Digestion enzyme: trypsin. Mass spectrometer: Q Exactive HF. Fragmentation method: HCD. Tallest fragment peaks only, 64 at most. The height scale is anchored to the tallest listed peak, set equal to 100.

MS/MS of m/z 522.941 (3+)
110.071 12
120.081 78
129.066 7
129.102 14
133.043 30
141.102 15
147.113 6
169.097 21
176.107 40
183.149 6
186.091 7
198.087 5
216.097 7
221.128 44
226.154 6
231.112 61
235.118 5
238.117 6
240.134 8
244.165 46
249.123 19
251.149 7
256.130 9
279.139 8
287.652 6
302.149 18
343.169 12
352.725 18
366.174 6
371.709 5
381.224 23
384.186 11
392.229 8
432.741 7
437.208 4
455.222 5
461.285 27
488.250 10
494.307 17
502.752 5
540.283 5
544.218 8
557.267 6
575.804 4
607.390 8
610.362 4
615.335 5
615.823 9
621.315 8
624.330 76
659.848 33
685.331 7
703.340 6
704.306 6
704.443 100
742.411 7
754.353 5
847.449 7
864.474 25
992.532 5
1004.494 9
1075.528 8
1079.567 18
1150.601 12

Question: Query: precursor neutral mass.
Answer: With 1.00728 as the proton mass, (m/z − 1.00728) × 3 = 1565.801 Da.

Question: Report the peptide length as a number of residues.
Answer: It contains 14 residues.

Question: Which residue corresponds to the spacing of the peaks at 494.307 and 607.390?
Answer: The distance between the peaks is 113.083, which fits the residue mass of leucine or isoleucine (L/I), 113.084.

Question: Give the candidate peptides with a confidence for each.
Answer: FTAPASQC[+57.0215]PIIHPK - 99%

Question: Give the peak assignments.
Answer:
| m/z | ion |
|---|---|
| 704.443 | y6 |
| 120.081 | immonium F |
| 624.330 | y11^2 |
| 231.112 | b2-H2O |
| 244.165 | y2 |
| 221.128 | a2 |
| 659.848 | y12^2 |
| 133.043 | immonium C(cam) |
| 461.285 | int. PIIH |
| 864.474 | y7 |
| 381.224 | y3 |
| 169.097 | int. AP |
| 249.123 | b2 |
| 352.725 | y6^2 |
| 302.149 | b3-H2O |
| 1079.567 | y9 |
| 494.307 | y4 |
| 141.102 | int. AP-CO |
| 129.102 | y1-H2O |
| 1150.601 | y10 |
| 110.071 | immonium H |
| 384.186 | int. PASQ |
| 488.250 | b5 |
| 615.823 | y11-NH3^2 |
| 256.130 | int. PAS |
| 544.218 | int. PASQC[+57.0215] |
| 607.390 | y5 |
| 240.134 | int. APA |
| 847.449 | y7-NH3 |
| 251.149 | int. IH |
| 216.097 | int. SQ |
| 685.331 | b7-H2O |
| 432.741 | y7^2 |
| 226.154 | y2-H2O |
| 557.267 | b6-H2O |
| 238.117 | int. PAS-H2O |
| 147.113 | y1 |
| 703.340 | b7 |
| 540.283 | y9^2 |
| 992.532 | y8 |
| 235.118 | int. HP |
| 198.087 | int. SQ-H2O |
| 575.804 | y10^2 |

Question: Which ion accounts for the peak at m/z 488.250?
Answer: The signal at m/z 488.250 is annotated b5: the first 5 residues (FTAPA), charge 1+.